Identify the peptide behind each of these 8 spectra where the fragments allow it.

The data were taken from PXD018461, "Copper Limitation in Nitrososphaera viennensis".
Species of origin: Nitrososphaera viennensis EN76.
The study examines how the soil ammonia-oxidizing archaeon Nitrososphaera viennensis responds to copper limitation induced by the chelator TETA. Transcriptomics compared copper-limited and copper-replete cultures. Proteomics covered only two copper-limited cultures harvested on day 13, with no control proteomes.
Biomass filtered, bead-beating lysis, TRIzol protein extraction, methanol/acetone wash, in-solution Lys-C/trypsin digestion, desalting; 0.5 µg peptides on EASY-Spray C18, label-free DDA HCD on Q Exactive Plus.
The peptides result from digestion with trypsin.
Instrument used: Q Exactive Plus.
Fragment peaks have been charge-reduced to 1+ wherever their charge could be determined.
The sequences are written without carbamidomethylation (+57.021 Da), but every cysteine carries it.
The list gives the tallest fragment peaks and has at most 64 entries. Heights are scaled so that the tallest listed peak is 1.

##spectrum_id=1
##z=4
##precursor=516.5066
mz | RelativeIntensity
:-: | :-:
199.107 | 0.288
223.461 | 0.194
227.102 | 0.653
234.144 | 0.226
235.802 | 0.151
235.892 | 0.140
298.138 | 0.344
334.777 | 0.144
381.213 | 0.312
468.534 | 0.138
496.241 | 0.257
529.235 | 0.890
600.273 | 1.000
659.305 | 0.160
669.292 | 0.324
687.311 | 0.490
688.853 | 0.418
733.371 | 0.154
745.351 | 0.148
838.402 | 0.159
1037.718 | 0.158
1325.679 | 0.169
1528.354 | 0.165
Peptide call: QRDEASPEAIKNDLDFSK
Confidence: strong
Precursor mass error: +0.3 ppm
Matched intensity: 76%
Bonds covered: 7 of 17
Organism: Nitrososphaera viennensis
Matched peaks:
| m/z | ion |
|---|---|
| 199.11 | int. PE-CO |
| 227.10 | int. PE |
| 234.14 | y(2) |
| 298.14 | int. PEA |
| 381.21 | y(3) |
| 496.24 | y(4) |
| 529.24 | b(4) |
| 600.27 | b(5) |
| 669.29 | b(6)-H2O |
| 687.31 | b(6) |
| 688.85 | y(12) 2+ |
| 838.40 | y(7) |

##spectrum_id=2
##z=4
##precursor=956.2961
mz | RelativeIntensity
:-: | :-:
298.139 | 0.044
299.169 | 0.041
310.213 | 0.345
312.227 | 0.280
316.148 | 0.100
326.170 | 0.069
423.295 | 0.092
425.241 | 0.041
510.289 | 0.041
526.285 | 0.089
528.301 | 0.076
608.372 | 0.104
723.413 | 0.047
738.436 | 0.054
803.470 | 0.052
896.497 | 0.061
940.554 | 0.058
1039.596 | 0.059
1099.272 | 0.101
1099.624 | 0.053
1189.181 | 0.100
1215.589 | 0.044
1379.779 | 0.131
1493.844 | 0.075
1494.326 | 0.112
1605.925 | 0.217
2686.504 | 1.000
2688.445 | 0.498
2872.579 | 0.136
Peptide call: IVVTDPIVLNAPDVGEIEITKPINLIDKTHKDLAK
Confidence: weak
Matched peaks:
| m/z | ion |
|---|---|
| 298.14 | int. VTD-H2O |
| 299.17 | int. LNA |
| 310.21 | int. PIV |
| 312.23 | b(3) |
| 316.15 | int. VTD |
| 326.17 | int. DPI |
| 423.30 | int. PIVL |
| 425.24 | int. DPIV |
| 510.29 | b(5)-H2O |
| 528.30 | b(5) |
| 608.37 | int. PIVLNA |
| 738.44 | b(7) |
| 803.47 | y(14) 2+ |
| 896.50 | y(24) 3+ |
| 940.55 | y(8) |
| 1379.78 | y(25) 2+ |
| 1605.93 | y(14) |
| 2872.58 | y(26) |

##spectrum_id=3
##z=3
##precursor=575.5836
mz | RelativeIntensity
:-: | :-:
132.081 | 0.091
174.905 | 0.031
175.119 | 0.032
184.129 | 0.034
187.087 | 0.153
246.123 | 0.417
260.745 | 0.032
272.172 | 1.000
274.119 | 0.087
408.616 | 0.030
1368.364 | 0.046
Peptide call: SWGEVCDM[+15.9949]TAGKDPR
Confidence: weak
Matched peaks:
| m/z | ion |
|---|---|
| 175.12 | y(1) |
| 246.12 | a(2) |
| 272.17 | y(2) |
| 274.12 | b(2) |

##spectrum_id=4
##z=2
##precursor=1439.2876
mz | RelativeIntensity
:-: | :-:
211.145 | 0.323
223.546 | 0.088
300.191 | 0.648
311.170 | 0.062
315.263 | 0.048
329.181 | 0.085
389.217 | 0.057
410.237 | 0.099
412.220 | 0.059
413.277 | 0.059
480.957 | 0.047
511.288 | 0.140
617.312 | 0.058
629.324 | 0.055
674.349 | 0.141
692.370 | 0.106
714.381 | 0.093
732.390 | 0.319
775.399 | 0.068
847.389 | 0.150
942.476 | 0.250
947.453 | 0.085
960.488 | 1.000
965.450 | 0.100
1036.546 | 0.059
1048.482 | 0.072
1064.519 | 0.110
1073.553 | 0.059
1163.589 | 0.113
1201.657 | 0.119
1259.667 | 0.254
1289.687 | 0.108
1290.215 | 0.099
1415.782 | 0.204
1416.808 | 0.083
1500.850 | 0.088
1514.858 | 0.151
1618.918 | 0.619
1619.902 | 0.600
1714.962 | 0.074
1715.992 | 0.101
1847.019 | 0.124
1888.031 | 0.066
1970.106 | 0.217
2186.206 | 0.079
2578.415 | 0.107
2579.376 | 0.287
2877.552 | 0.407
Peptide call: VVGTATYTDGVVTLKIPMPYKETIPIA
Confidence: strong
Precursor mass error: -0.1 ppm
Matched intensity: 56%
Bonds covered: 11 of 26
Organism: Nitrososphaera viennensis
Matched peaks:
| m/z | ion |
|---|---|
| 211.15 | int. IP |
| 300.19 | y(3) |
| 329.18 | int. VGTA |
| 389.22 | int. PYK |
| 410.24 | b(5)-H2O |
| 413.28 | y(4) |
| 511.29 | b(6)-H2O |
| 617.31 | int. PMPYK |
| 674.35 | b(7)-H2O |
| 692.37 | b(7) |
| 732.39 | int. PYKETI |
| 775.40 | b(8)-H2O |
| 947.45 | b(10)-H2O |
| 965.45 | b(10) |
| 1064.52 | b(11) |
| 1163.59 | b(12) |
| 1259.67 | y(11) |
| 1289.69 | b(24) 2+ |
| 1500.85 | y(13) |
| 1618.92 | b(16) |
| 1714.96 | y(15) |
| 1715.99 | b(17) |
| 1847.02 | b(18) |
| 1970.11 | y(18) |
| 2186.21 | y(20) |
| 2578.42 | b(24) |
| 2877.55 | p |

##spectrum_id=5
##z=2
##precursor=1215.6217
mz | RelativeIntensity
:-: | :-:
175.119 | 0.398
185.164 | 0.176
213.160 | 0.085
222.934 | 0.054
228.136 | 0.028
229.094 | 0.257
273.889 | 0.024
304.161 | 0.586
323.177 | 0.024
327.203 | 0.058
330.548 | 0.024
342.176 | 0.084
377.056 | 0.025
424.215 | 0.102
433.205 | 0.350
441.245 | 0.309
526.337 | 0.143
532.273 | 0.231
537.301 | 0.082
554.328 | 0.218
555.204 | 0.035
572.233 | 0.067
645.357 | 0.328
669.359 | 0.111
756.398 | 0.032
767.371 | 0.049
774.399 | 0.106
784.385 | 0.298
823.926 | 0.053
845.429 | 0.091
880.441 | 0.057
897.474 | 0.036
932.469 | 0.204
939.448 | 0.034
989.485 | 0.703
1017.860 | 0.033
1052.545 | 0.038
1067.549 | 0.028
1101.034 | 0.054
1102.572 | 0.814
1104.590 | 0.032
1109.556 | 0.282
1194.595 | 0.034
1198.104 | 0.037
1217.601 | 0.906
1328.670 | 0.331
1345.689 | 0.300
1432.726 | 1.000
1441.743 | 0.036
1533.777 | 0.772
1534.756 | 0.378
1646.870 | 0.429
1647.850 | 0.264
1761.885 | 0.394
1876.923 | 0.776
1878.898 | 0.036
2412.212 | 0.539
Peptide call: IVNNLDDLTSKDLGSAELVEER
Confidence: very strong
Precursor mass error: +0.1 ppm
Matched intensity: 87%
Bonds covered: 20 of 21
Matched peaks:
| m/z | ion |
|---|---|
| 175.12 | y(1) |
| 185.16 | a(2) |
| 213.16 | b(2) |
| 228.14 | int. NL |
| 229.09 | int. NN |
| 304.16 | y(2) |
| 327.20 | b(3) |
| 342.18 | int. NNL |
| 424.22 | b(4)-NH3 |
| 433.21 | y(3) |
| 441.25 | b(4) |
| 526.34 | a(5) |
| 532.27 | y(4) |
| 537.30 | b(5)-NH3 |
| 554.33 | b(5) |
| 645.36 | y(5) |
| 669.36 | b(6) |
| 756.40 | y(6)-H2O |
| 774.40 | y(6) |
| 784.39 | b(7) |
| 823.93 | y(15) 2+ |
| 845.43 | y(7) |
| 880.44 | b(8)-NH3 |
| 897.47 | b(8) |
| 932.47 | y(8) |
| 989.49 | y(9) |
| 1067.55 | b(10)-H2O |
| 1101.03 | y(20)-NH3 2+ |
| 1102.57 | y(10) |
| 1109.56 | y(20) 2+ |
| 1217.60 | y(11) |
| 1328.67 | b(12) |
| 1345.69 | y(12) |
| 1432.73 | y(13) |
| 1441.74 | b(13) |
| 1533.78 | y(14) |
| 1646.87 | y(15) |
| 1761.89 | y(16) |
| 1876.92 | y(17) |

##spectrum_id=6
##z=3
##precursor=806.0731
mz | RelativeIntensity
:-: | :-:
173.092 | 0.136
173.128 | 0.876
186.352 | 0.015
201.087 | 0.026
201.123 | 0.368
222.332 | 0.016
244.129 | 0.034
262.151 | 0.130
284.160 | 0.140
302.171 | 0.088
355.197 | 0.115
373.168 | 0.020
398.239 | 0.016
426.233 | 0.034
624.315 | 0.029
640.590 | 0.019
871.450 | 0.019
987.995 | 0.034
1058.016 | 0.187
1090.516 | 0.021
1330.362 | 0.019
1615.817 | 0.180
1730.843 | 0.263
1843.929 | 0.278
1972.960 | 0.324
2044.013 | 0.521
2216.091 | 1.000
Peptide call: TVTAAELDQQLREQGNALSESR
Confidence: strong
Precursor mass error: -0.6 ppm
Matched intensity: 92%
Bonds covered: 9 of 21
Organism: Nitrososphaera viennensis
Matched peaks:
| m/z | ion |
|---|---|
| 173.09 | int. TA |
| 173.13 | a(2) |
| 201.09 | int. AE |
| 201.12 | b(2) |
| 244.13 | int. TAA |
| 262.15 | y(2) |
| 284.16 | b(3)-H2O |
| 302.17 | b(3) |
| 355.20 | b(4)-H2O |
| 426.23 | b(5)-H2O |
| 1090.52 | y(10) |
| 1615.82 | y(14) |
| 1730.84 | y(15) |
| 1843.93 | y(16) |
| 1972.96 | y(17) |
| 2044.01 | y(18) |
| 2216.09 | y(20) |

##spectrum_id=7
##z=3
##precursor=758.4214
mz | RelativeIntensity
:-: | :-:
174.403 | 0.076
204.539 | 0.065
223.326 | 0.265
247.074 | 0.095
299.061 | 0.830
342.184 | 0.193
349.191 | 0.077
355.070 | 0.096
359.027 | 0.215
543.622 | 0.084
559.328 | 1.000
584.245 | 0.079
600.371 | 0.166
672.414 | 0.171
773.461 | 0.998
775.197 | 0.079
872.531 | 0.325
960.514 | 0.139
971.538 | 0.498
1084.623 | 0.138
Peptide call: TASIKVIEEIMDAVTIPIMAK
Confidence: strong
Precursor mass error: +0.1 ppm
Matched intensity: 66%
Bonds covered: 8 of 20
Organism: Nitrososphaera viennensis
Matched peaks:
| m/z | ion |
|---|---|
| 247.07 | int. MD |
| 342.18 | int. PIM |
| 349.19 | y(3) |
| 559.33 | y(5) |
| 600.37 | b(6) |
| 672.41 | y(6) |
| 773.46 | y(7) |
| 872.53 | y(8) |
| 971.54 | b(9) |
| 1084.62 | b(10) |

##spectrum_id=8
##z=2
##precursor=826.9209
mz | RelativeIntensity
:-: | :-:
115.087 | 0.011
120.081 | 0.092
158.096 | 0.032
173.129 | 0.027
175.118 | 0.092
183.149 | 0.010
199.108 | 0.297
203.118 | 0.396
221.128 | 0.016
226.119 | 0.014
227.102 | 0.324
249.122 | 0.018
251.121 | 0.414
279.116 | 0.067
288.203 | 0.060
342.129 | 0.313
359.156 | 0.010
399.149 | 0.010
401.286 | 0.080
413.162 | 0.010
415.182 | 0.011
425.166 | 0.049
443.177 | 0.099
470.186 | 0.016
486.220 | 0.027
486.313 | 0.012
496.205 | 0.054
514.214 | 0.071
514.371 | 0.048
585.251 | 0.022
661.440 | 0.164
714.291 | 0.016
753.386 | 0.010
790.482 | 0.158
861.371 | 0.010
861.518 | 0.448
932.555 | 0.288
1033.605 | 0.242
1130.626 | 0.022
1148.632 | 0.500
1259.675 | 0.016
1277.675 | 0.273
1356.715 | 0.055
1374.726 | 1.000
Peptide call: FMPEDTAAEFLLLR
Confidence: very strong
Precursor mass error: -0.4 ppm
Matched intensity: 87%
Bonds covered: 13 of 13
Organism: Nitrososphaera viennensis
Matched peaks:
| m/z | ion |
|---|---|
| 120.08 | imm F |
| 175.12 | y(1) |
| 199.11 | int. PE-CO |
| 227.10 | int. PE |
| 251.12 | a(2) |
| 279.12 | b(2) |
| 288.20 | y(2) |
| 342.13 | int. PED |
| 359.16 | int. DTAA |
| 401.29 | y(3) |
| 443.18 | int. PEDT |
| 514.21 | int. PEDTA |
| 514.37 | y(4) |
| 585.25 | int. PEDTAA |
| 661.44 | y(5) |
| 753.39 | y(13) 2+ |
| 790.48 | y(6) |
| 861.52 | y(7) |
| 932.56 | y(8) |
| 1033.61 | y(9) |
| 1130.63 | y(10)-H2O |
| 1148.63 | y(10) |
| 1277.68 | y(11) |
| 1356.72 | y(12)-H2O |
| 1374.73 | y(12) |